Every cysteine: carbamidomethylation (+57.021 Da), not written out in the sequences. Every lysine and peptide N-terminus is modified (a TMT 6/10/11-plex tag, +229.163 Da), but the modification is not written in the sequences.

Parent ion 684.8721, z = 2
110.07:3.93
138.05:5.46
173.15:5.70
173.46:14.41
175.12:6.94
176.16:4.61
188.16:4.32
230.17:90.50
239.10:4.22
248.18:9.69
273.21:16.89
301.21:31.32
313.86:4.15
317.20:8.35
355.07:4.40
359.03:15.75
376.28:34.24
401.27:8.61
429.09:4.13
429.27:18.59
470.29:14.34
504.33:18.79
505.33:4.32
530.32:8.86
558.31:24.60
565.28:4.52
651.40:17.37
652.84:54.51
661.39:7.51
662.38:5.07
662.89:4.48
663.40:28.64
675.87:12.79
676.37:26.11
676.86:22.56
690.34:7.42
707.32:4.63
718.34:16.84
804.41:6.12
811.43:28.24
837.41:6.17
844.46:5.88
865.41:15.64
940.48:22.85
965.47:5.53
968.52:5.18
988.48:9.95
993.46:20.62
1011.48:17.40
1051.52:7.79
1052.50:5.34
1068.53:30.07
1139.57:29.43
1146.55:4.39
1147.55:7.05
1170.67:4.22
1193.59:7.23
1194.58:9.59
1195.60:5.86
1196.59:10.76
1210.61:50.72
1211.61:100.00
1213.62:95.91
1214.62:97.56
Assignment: AQECFQK
Certainty: high, 99%
Modifications: only the fixed ones | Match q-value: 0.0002 | Organism: Homo sapiens | Neutral mass: 1367.730 Da | Stretches of unproven order: none
Peak labels:
110.07:3.93 [?]
138.05:5.46 [?]
173.15:5.70 [?]
173.46:14.41 [?]
175.12:6.94 [?]
176.16:4.61 [?]
188.16:4.32 [?]
230.17:90.50 [whole tag]
239.10:4.22 [?]
248.18:9.69 [?]
273.21:16.89 [a1]
301.21:31.32 [b1]
313.86:4.15 [?]
317.20:8.35 [?]
355.07:4.40 [?]
359.03:15.75 [?]
376.28:34.24 [y1]
401.27:8.61 [a2]
429.09:4.13 [?]
429.27:18.59 [b2]
470.29:14.34 [?]
504.33:18.79 [y2]
505.33:4.32 [?]
530.32:8.86 [a3]
558.31:24.60 [b3]
565.28:4.52 [?]
651.40:17.37 [y3]
652.84:54.51 [?]
661.39:7.51 [?]
662.38:5.07 [?]
662.89:4.48 [?]
663.40:28.64 [?]
675.87:12.79 [precursor-H2O^2+]
676.37:26.11 [?]
676.86:22.56 [?]
690.34:7.42 [a4]
707.32:4.63 [?]
718.34:16.84 [b4]
804.41:6.12 [?]
811.43:28.24 [y4]
837.41:6.17 [a5]
844.46:5.88 [?]
865.41:15.64 [b5]
940.48:22.85 [y5]
965.47:5.53 [a6]
968.52:5.18 [?]
988.48:9.95 [?]
993.46:20.62 [b6]
1011.48:17.40 [?]
1051.52:7.79 [y6-NH3]
1052.50:5.34 [?]
1068.53:30.07 [y6]
1139.57:29.43 [?]
1146.55:4.39 [?]
1147.55:7.05 [?]
1170.67:4.22 [?]
1193.59:7.23 [?]
1194.58:9.59 [?]
1195.60:5.86 [?]
1196.59:10.76 [?]
1210.61:50.72 [?]
1211.61:100.00 [?]
1213.62:95.91 [?]
1214.62:97.56 [?]

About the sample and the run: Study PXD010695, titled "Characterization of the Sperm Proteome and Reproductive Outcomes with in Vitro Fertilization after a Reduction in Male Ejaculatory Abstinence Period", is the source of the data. Source species: Homo sapiens. Sample details: material: sperm from semen; clinical group: normal. The enzyme used for digestion was trypsin. Acquired on Orbitrap Fusion with HCD.